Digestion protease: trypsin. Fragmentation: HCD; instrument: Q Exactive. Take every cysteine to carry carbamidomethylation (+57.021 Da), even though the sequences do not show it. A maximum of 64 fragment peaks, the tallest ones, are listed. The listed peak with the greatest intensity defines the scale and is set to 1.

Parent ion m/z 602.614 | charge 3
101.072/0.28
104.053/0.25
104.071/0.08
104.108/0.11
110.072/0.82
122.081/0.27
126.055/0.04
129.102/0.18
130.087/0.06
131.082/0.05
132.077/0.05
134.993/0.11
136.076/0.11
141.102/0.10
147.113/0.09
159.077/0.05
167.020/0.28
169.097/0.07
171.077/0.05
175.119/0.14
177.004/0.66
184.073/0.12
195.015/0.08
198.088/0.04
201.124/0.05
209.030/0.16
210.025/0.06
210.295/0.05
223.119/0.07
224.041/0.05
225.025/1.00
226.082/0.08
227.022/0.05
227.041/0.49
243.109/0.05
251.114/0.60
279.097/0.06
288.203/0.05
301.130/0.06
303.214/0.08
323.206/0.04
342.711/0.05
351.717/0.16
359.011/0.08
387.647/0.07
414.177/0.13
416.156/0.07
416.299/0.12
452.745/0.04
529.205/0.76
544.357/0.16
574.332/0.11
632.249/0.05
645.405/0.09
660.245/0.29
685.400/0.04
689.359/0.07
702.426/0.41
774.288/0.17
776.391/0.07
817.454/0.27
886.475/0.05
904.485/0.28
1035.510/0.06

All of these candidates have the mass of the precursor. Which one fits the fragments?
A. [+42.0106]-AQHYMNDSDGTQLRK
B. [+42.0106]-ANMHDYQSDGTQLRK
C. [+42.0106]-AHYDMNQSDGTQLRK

C - [+42.0106]-AHYDMNQSDGTQLRK. Tally of matched b and y ions: 11 for A, 13 for B and 17 for C.

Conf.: high
Identified fragments:
147.113 y1
303.214 y2
416.299 y3
544.357 y4
645.405 y5
323.206 y5^2
702.426 y6
351.717 y6^2
817.454 y7
904.485 y8
452.745 y8^2
251.114 b2
414.177 b3
529.205 b4
660.245 b5
774.288 b6
387.647 b6^2
129.102 y1-H2O
130.087 y1-NH3
685.400 y6-NH3
342.711 y6-H2O^2
886.475 y8-H2O
223.119 a2
632.249 a5
131.082 internal GT-CO
159.077 internal GT
243.109 internal NQ
279.097 internal YD
301.130 internal HY
416.156 internal HYD
101.072 imm(Q)
104.053 imm(M)
110.072 imm(H)
136.076 imm(Y)